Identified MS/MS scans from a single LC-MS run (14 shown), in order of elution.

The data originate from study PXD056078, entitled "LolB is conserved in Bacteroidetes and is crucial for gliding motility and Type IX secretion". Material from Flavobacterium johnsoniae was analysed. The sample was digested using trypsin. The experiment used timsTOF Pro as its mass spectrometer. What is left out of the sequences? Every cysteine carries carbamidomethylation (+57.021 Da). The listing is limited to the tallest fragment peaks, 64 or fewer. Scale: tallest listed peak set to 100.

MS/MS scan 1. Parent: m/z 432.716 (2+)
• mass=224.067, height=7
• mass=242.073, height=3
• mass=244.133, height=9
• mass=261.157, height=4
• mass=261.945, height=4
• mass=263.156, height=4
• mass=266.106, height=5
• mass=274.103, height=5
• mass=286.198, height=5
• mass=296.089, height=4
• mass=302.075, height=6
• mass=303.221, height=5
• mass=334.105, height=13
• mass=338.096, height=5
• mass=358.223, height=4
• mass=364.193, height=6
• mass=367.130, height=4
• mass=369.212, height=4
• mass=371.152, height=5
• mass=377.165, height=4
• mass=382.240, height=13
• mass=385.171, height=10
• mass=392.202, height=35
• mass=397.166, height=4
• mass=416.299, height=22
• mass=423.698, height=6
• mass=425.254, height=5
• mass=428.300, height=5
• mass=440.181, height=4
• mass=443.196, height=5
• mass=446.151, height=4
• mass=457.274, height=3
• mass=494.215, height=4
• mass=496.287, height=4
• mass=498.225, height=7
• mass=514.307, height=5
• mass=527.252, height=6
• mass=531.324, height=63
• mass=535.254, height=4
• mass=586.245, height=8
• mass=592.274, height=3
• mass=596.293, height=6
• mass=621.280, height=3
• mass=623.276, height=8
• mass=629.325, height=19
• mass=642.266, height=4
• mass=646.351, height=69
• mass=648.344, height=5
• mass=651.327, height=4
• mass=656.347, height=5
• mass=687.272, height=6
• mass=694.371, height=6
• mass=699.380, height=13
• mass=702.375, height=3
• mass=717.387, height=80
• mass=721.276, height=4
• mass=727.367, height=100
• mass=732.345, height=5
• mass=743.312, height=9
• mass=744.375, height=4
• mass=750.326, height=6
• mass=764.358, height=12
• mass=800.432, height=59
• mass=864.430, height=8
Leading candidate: M[+15.9949]ADDLKR
Assignment confidence: 0.98
Mods: oxidation on M1 | Theoretical neutral mass: 863.4171 Da | Intensity explained: 36% | Protein's organism: Flavobacterium johnsoniae | Residues the ladder does not order: L5-R7
Fragment assignments:
- y3, 416.299
- y4, 531.324
- y5, 646.351
- y6, 717.387
- b3, 334.105
- y5-NH3, 629.325
- y6-H2O, 699.380

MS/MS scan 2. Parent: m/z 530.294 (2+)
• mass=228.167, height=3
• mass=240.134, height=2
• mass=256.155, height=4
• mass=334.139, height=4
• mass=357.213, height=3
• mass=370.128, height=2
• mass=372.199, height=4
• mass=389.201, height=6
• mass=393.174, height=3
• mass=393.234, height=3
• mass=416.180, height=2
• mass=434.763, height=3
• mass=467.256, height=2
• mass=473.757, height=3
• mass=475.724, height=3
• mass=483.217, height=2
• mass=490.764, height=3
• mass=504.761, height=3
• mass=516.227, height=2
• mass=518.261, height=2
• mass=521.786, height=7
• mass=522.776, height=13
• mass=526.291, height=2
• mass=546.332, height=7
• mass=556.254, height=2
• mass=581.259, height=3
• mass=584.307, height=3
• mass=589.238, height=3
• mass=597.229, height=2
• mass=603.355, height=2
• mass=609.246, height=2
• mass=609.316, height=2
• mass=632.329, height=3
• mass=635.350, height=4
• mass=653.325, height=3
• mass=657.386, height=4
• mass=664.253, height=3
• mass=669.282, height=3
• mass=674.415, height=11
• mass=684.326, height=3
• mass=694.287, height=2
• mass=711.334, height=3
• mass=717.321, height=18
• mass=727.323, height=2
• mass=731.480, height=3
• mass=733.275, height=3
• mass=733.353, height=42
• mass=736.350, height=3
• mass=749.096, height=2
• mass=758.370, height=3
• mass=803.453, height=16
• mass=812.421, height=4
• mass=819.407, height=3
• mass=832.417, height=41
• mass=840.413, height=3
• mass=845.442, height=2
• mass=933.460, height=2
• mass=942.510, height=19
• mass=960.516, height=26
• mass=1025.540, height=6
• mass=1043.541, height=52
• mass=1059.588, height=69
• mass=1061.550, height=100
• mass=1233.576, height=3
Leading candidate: VKVTNEANGK
Assignment confidence: 0.90
Mods: none | Theoretical neutral mass: 1058.5720 Da | Intensity explained: 37% | Protein's organism: Flavobacterium johnsoniae | Residues the ladder does not order: T4-N5, E6-K10
Fragment assignments:
- y5, 518.261
- y7, 733.353
- y8, 832.417
- y9, 960.516
- b2, 228.167
- y9-H2O, 942.510
- p-NH3^2, 521.786
- p, 1059.588
- TNEA internal, 416.180

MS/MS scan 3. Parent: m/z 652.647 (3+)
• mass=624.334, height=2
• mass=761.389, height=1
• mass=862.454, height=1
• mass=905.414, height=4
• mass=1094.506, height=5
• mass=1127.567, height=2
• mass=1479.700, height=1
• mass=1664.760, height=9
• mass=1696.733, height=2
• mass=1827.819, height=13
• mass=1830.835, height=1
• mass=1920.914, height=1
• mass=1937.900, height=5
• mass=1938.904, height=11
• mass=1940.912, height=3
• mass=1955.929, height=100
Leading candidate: KYGETYSHQTHSYNIK
Assignment confidence: 0.99
Mods: none | Theoretical neutral mass: 1954.9173 Da | Intensity explained: 86% | Protein's organism: Flavobacterium johnsoniae | Residues the ladder does not order: G3-S7, H8-Q9, S12-N14
Fragment assignments:
- y5, 624.334
- y6, 761.389
- y7, 862.454
- y9, 1127.567
- y14, 1664.760
- y15, 1827.819
- b9, 1094.506
- b14, 1696.733
- b15^2, 905.414
- p, 1955.929

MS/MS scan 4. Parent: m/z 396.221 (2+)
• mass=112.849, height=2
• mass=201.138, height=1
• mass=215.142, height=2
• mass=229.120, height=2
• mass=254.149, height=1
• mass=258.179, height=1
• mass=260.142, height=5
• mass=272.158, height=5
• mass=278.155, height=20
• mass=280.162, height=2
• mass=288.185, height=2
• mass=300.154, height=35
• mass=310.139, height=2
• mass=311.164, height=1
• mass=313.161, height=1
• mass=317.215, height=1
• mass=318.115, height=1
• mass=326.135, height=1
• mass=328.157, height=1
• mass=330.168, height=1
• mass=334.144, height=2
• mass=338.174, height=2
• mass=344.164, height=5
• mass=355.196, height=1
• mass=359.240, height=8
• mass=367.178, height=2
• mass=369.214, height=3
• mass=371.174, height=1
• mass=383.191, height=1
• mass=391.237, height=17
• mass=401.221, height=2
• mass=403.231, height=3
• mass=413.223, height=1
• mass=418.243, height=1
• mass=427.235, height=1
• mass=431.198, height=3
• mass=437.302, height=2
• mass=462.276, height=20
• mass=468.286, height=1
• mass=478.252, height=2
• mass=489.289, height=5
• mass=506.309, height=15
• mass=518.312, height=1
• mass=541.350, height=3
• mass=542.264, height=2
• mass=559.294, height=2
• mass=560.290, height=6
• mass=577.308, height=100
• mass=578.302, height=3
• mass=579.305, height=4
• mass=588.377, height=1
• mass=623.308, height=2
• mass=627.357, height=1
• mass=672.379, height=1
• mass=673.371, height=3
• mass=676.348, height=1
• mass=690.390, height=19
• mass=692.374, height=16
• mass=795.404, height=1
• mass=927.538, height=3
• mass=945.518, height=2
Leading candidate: TIDALMK
Assignment confidence: 0.99
Mods: none | Theoretical neutral mass: 790.4259 Da | Intensity explained: 55% | Protein's organism: Flavobacterium johnsoniae | Residues the ladder does not order: M6-K7
Fragment assignments:
- y2, 278.155
- y3, 391.237
- y4, 462.276
- y5, 577.308
- y6, 690.390
- b2, 215.142
- b3, 330.168
- y2-H2O, 260.142
- y5-H2O, 559.294
- y6-H2O, 672.379
- y6-NH3, 673.371
- b4-H2O, 383.191
- ID internal, 229.120
- DALM internal, 431.198

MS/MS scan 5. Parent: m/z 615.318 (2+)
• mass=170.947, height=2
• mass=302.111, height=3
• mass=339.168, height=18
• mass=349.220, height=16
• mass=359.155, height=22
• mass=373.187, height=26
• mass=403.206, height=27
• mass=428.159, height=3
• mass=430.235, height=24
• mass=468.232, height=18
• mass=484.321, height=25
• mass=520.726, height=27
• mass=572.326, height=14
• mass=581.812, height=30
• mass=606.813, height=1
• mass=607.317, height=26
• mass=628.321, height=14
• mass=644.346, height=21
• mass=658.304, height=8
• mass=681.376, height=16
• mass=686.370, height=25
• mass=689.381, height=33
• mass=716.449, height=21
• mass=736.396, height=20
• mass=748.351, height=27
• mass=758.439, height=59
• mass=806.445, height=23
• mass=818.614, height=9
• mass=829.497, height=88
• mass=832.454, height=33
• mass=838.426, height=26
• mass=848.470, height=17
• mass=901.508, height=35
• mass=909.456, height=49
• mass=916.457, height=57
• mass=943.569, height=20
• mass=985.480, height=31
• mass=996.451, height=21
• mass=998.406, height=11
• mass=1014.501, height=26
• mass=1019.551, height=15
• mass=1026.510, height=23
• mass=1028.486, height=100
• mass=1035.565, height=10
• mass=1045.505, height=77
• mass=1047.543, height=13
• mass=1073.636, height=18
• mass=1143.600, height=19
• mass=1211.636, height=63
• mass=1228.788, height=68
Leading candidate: ALETENLHFR
Assignment confidence: 0.90
Mods: none | Theoretical neutral mass: 1228.6200 Da | Intensity explained: 20% | Protein's organism: Flavobacterium johnsoniae | Residues the ladder does not order: A1-L2, T4-E5, L7-R10
Fragment assignments:
- y4, 572.326
- y5, 686.370
- y7, 916.457
- y8, 1045.505
- b6, 658.304
- y8-NH3, 1028.486

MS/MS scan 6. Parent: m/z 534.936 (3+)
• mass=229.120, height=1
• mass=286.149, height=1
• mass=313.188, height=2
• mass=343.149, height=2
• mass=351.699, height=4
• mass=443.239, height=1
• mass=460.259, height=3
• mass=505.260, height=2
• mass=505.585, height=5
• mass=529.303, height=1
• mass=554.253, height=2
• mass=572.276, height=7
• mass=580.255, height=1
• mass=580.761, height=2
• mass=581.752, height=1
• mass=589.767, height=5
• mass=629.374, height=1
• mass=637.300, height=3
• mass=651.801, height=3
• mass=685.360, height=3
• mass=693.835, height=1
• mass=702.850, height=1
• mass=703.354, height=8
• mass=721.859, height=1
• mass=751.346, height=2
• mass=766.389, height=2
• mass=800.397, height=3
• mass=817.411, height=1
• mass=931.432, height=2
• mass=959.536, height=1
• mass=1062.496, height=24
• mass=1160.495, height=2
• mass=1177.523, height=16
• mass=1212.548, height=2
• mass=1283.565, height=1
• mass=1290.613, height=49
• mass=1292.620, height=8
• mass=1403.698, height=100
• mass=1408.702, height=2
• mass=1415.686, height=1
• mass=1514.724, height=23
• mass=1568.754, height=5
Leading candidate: AQLLDNMDLERER
Assignment confidence: 0.99
Mods: none | Theoretical neutral mass: 1601.7832 Da | Intensity explained: 83% | Protein's organism: Flavobacterium johnsoniae | Residues the ladder does not order: N6-M7, L9-E10, R11-R13
Fragment assignments:
- y3, 460.259
- y5^2, 351.699
- y6, 817.411
- y8, 1062.496
- y9, 1177.523
- y10, 1290.613
- y11, 1403.698
- y12^2, 766.389
- b3, 313.188
- y2-H2O, 286.149
- y3-NH3, 443.239
- y4-NH3, 572.276
- y5-NH3, 685.360
- y6-NH3, 800.397
- y7-NH3, 931.432
- y9-NH3, 1160.495
- y9-H2O^2, 580.255
- y9-NH3^2, 580.761
- y10-NH3^2, 637.300
- y11-NH3^2, 693.835
- y12-NH3, 1514.724
- LD internal, 229.120

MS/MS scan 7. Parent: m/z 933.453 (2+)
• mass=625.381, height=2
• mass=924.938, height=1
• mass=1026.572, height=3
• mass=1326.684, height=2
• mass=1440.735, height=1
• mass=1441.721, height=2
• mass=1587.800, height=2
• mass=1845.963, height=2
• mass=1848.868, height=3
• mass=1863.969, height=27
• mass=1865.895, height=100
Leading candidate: DYFNGGWSTVNPQKPR
Assignment confidence: 0.90
Mods: none | Theoretical neutral mass: 1864.8856 Da | Intensity explained: 77% | Residues the ladder does not order: D1-Y2, G5-W7, S8-N11, P12-R16
Fragment assignments:
- y5, 625.381
- y9, 1026.572
- y12, 1326.684
- y13, 1440.735
- y14, 1587.800
- p-NH3^2, 924.938
- p, 1865.895

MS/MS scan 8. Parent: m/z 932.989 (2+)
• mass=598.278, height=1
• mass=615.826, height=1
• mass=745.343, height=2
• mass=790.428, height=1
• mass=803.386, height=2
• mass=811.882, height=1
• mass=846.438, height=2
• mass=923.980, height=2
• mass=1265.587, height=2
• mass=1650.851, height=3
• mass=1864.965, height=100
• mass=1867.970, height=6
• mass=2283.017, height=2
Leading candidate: VDASDKETQQYINLIK
Assignment confidence: 0.90
Mods: none | Theoretical neutral mass: 1863.9578 Da | Intensity explained: 10% | Residues the ladder does not order: V1-D2, S4-E7, T8-Y11, I12-L14, I15-K16
Fragment assignments:
- y13^2, 790.428
- y14, 1650.851
- b7, 745.343
- b11, 1265.587
- b14^2, 803.386
- b6-H2O, 598.278
- p-H2O^2, 923.980

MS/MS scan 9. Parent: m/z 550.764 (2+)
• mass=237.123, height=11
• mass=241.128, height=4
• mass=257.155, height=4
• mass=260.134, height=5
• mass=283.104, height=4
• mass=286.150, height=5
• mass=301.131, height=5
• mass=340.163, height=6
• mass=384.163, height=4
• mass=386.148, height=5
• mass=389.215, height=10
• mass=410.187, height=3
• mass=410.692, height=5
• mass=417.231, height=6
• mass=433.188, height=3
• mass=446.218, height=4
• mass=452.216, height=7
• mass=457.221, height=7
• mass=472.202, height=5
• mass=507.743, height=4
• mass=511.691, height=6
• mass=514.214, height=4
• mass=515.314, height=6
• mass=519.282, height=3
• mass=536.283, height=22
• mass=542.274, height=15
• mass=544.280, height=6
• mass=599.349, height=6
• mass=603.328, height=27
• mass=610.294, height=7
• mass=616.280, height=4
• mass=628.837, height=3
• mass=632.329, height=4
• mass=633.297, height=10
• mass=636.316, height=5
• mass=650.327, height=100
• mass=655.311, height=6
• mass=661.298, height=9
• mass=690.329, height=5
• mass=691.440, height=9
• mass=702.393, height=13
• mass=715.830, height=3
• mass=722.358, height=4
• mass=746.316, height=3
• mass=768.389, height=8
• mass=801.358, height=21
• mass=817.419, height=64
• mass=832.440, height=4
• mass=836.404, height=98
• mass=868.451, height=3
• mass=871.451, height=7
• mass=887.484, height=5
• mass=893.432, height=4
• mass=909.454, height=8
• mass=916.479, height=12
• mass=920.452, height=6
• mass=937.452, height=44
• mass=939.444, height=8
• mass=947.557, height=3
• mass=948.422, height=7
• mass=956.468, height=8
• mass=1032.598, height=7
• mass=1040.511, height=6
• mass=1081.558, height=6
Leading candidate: YTWNFVDR
Assignment confidence: 0.99
Mods: none | Theoretical neutral mass: 1099.5087 Da | Intensity explained: 43% | Protein's organism: Flavobacterium johnsoniae | Residues the ladder does not order: V6-R8
Fragment assignments:
- y3, 389.215
- y4, 536.283
- y5, 650.327
- y6, 836.404
- y7, 937.452
- y4-NH3^2, 260.134
- y5-NH3, 633.297
- b3-H2O, 433.188
- a2, 237.123
- WN internal, 301.131

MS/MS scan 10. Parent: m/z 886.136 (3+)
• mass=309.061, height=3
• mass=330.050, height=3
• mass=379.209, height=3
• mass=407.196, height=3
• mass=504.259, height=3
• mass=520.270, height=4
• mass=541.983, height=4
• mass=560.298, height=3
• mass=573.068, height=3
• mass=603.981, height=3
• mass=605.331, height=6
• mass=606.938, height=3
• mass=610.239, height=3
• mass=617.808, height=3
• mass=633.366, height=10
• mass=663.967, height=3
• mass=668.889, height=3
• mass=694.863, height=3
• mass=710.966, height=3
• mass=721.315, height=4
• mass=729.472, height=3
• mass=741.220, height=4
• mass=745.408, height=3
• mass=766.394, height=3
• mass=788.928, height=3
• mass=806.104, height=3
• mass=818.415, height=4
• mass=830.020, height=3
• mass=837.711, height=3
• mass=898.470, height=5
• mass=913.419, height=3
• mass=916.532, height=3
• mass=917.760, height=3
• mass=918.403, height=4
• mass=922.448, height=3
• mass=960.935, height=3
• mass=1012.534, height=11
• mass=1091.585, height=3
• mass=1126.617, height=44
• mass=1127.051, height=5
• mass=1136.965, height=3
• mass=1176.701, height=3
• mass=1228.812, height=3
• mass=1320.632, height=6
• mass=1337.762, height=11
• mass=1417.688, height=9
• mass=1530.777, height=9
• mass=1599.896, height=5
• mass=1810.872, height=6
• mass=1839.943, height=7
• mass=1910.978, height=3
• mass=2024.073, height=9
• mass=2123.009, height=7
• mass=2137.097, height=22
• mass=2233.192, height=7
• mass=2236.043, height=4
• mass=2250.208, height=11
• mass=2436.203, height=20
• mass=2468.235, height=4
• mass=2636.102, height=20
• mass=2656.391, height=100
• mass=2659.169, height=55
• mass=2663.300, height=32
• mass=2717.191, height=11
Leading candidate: VSGYIINDDSKQPLPNVNIINTNK
Assignment confidence: 0.90
Mods: none | Theoretical neutral mass: 2655.3868 Da | Intensity explained: 45% | Protein's organism: Flavobacterium johnsoniae | Residues the ladder does not order: V1-Y4, N7-Q12, P15-K24
Fragment assignments:
- y10, 1126.617
- y12^2, 668.889
- y18, 2024.073
- y18^2, 1012.534
- y19, 2137.097
- y20, 2250.208
- b4, 407.196
- b5, 520.270
- b6, 633.366
- b12, 1320.632
- b13, 1417.688
- b14, 1530.777
- y20-NH3, 2233.192
- p, 2656.391

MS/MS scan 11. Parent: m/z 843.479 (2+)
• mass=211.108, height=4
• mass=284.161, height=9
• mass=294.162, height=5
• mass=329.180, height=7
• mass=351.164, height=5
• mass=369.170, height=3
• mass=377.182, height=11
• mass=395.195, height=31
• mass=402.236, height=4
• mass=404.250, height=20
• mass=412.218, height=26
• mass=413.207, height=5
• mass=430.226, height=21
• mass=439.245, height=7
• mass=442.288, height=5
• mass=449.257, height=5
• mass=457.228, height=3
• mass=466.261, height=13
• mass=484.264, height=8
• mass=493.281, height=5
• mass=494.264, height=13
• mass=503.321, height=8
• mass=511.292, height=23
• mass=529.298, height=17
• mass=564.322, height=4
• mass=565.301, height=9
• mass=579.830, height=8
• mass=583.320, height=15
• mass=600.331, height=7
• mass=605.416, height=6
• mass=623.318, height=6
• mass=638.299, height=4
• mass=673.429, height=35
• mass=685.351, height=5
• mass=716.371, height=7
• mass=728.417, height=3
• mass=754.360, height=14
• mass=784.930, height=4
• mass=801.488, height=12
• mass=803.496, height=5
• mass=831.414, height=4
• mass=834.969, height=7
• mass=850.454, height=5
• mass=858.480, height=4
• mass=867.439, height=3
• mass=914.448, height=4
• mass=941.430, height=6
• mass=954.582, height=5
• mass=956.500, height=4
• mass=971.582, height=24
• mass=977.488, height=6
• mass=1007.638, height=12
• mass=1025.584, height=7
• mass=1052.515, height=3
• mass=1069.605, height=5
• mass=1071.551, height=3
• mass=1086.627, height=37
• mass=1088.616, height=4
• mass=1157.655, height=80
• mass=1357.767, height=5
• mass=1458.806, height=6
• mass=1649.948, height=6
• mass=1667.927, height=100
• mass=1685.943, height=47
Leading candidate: QVTTVADGLQGLVTGVK
Assignment confidence: 0.99
Mods: none | Theoretical neutral mass: 1684.9359 Da | Intensity explained: 54% | Protein's organism: Flavobacterium johnsoniae | Residues the ladder does not order: Q1-V2, G8-L9, G11-L12, T14-K17
Fragment assignments:
- y4, 404.250
- y5, 503.321
- y7, 673.429
- y8, 801.488
- y10, 971.582
- y11, 1086.627
- y12, 1157.655
- y14, 1357.767
- y15, 1458.806
- b3, 329.180
- b4, 430.226
- b5, 529.298
- b6, 600.331
- y11-NH3, 1069.605
- b2-NH3, 211.108
- b4-H2O, 412.218
- b4-NH3, 413.207
- b5-H2O, 511.292
- b6-NH3, 583.320
- b8-H2O, 754.360
- a4, 402.236
- p-NH3^2, 834.969
- p, 1685.943

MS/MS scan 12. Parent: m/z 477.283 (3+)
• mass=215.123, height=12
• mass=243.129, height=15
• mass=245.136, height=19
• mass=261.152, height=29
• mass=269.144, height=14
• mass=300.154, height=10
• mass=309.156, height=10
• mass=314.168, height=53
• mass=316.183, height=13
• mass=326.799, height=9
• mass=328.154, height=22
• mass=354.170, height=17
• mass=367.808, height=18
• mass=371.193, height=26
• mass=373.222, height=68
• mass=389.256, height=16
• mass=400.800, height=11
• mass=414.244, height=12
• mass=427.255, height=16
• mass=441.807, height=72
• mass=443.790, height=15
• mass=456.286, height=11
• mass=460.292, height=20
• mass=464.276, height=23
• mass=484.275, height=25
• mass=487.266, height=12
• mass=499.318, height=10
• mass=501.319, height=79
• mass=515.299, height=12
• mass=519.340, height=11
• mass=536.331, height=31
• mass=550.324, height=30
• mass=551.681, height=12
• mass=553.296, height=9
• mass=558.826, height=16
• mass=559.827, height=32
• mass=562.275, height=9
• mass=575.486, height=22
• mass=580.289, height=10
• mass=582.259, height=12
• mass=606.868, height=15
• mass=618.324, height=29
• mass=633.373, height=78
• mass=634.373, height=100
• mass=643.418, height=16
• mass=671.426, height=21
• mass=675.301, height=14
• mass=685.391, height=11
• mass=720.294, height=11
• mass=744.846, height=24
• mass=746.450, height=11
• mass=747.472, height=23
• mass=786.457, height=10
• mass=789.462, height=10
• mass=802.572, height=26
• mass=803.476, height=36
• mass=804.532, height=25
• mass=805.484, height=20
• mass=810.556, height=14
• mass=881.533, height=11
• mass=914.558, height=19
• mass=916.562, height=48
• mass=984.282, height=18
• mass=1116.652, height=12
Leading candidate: SLLAELGLPFKKN
Assignment confidence: 0.99
Mods: none | Theoretical neutral mass: 1428.8341 Da | Intensity explained: 17% | Protein's organism: Flavobacterium johnsoniae | Residues the ladder does not order: S1-L3, A4-E5, P9-F10, K12-N13
Fragment assignments:
- y2, 261.152
- y3, 389.256
- y5, 633.373
- y6, 746.450
- y7, 803.476
- y8, 916.562
- y10, 1116.652
- y10^2, 558.826
- y7-NH3, 786.457

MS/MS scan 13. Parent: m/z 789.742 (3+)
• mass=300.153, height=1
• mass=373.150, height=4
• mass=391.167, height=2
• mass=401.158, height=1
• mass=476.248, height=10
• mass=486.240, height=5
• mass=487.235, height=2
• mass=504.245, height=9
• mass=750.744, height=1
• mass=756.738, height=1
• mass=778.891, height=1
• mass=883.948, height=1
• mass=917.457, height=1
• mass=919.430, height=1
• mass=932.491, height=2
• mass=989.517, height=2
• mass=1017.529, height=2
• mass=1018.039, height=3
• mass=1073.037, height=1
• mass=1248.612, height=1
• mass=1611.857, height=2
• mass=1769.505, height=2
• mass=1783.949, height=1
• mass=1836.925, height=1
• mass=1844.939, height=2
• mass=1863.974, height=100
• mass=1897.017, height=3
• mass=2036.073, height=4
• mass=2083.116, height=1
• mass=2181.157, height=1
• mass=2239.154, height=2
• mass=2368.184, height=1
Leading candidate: EGFGLPPIEAMSFGKPTFLSNK
Assignment confidence: 0.90
Mods: none | Theoretical neutral mass: 2366.1981 Da | Intensity explained: 81% | Protein's organism: Flavobacterium johnsoniae | Residues the ladder does not order: E1-G2, P7-I8, E9-K22
Fragment assignments:
- y14^2, 778.891
- y16^2, 883.948
- y17, 1863.974
- y17^2, 932.491
- y19^2, 1017.529
- y20, 2181.157
- b4, 391.167
- b5, 504.245
- b4-H2O, 373.150
- b5-H2O, 486.240
- a5, 476.248
- y19^2 M+1, 1018.039

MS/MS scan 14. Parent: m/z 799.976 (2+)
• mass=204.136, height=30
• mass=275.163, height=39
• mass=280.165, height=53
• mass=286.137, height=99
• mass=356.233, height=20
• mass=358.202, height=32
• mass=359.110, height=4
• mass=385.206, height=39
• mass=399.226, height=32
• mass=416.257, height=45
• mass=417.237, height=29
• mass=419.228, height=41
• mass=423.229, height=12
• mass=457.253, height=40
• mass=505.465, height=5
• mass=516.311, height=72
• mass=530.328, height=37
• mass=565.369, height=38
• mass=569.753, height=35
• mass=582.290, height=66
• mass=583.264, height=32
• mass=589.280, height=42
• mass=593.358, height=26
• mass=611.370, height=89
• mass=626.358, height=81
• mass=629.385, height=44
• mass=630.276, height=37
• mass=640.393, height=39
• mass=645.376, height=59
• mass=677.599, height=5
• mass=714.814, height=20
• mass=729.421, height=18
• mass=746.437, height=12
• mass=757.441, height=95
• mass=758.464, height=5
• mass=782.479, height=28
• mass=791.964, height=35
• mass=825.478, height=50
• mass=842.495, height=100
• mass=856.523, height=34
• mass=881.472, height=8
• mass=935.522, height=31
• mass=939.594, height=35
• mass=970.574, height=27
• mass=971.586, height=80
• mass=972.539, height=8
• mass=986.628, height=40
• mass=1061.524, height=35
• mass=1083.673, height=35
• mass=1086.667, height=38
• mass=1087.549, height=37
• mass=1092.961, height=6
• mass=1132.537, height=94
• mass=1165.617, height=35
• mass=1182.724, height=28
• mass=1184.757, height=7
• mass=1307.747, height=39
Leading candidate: TTTIVLNVIQQLAGK
Assignment confidence: 0.90
Mods: none | Theoretical neutral mass: 1597.9403 Da | Intensity explained: 32% | Residues the ladder does not order: T1-I4, I9-A13, G14-K15
Fragment assignments:
- y2, 204.136
- y8, 856.523
- y9, 970.574
- y10, 1083.673
- y11, 1182.724
- b4, 417.237
- b5, 516.311
- b6, 629.385
- b8, 842.495
- b3-H2O, 286.137
- b4-H2O, 399.226
- b6-H2O, 611.370
- b8-NH3, 825.478
- b12-NH3, 1307.747